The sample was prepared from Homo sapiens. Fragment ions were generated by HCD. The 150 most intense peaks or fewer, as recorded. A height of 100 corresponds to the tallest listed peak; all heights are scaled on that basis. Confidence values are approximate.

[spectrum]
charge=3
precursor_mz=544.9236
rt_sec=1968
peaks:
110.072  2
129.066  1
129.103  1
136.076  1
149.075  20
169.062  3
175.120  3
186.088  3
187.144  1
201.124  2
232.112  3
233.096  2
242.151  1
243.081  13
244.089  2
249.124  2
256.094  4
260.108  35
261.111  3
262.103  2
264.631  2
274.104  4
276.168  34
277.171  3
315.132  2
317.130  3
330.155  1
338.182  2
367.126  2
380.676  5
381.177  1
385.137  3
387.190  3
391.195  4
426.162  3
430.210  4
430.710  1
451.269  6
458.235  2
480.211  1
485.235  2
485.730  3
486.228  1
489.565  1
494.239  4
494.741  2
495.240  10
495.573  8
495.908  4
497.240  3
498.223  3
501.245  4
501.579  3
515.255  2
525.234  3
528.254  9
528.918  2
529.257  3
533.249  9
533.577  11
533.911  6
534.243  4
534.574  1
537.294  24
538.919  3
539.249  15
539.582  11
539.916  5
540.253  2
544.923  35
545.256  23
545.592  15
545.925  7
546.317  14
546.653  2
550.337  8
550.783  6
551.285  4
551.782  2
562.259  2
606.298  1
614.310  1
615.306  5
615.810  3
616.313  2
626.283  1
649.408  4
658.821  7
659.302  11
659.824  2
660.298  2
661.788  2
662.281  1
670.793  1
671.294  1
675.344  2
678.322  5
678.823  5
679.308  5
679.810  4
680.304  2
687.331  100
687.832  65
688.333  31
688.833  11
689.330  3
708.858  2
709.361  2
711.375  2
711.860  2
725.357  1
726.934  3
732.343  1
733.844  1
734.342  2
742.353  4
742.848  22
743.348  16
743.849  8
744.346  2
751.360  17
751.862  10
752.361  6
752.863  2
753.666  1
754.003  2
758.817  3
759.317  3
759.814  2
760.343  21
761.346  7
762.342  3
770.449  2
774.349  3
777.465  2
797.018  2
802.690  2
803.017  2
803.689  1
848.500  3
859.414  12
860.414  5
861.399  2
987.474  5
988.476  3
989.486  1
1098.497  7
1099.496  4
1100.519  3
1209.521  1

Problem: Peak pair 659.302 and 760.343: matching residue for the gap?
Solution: It works out to 101.041, which fits threonine (T) (residue mass 101.048).

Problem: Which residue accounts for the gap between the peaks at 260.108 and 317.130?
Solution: gap=57.022; residue=glycine (G); residue mass=57.021

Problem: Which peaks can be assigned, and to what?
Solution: 175.120 y1; 276.168 y2; 391.195 y3; 528.254 y4; 264.631 y4++; 659.302 y5; 330.155 y5++; 760.343 y6; 380.676 y6++; 859.414 y7; 430.210 y7++; 987.474 y8; 494.239 y8++; 550.783 y9++; 615.306 y10++; 658.821 y11++; 687.331 y12++; 751.360 y13++; 501.245 y13+++; 260.108 b2; 317.130 b3; 774.349 b7; 679.308 b12++; 485.235 y8-H2O++; 485.730 y8-NH3++; 606.298 y10-H2O++; 678.322 y12-H2O++; 678.823 y12-NH3++; 742.353 y13-H2O++; 742.848 y13-NH3++; 243.081 b2-NH3; 670.793 b12-NH3++; 232.112 a2; 538.919 prec-H2O+++; 539.249 prec-NH3+++; 544.923 prec+++; 186.088 int(QG); 201.124 int(VT); 233.096 int(TM); 242.151 int(LQ); 256.094 int(GSE-H2O); 274.104 int(GSE); 387.190 int(GSEL); 110.072 imm H; 261.111 b2 isotope; 277.171 y2 isotope; 381.177 y6++ isotope; 430.710 y7++ isotope; 486.228 y8-NH3++ isotope; 494.741 y8++ isotope; 501.579 y13+++ isotope; 529.257 y4 isotope; 539.582 prec-NH3+++ isotope; 539.916 prec-NH3+++ 2nd isotope; 540.253 prec-NH3+++ 3rd isotope; 545.256 prec+++ isotope; 545.592 prec+++ 2nd isotope; 545.925 prec+++ 3rd isotope; 551.285 y9++ isotope; 551.782 y9++ 2nd isotope; 615.810 y10++ isotope; 616.313 y10++ 2nd isotope; 671.294 b12-NH3++ isotope; 679.810 b12++ isotope; 687.832 y12++ isotope; 688.333 y12++ 2nd isotope; 688.833 y12++ 3rd isotope; 743.348 y13-NH3++ isotope; 743.849 y13-NH3++ 2nd isotope; 744.346 y13-NH3++ 3rd isotope; 751.862 y13++ isotope; 752.361 y13++ 2nd isotope; 752.863 y13++ 3rd isotope; 761.346 y6 isotope; 860.414 y7 isotope; 988.476 y8 isotope; 989.486 y8 2nd isotope

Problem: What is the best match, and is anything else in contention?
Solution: MQGSELQVTMHDTR, 0.99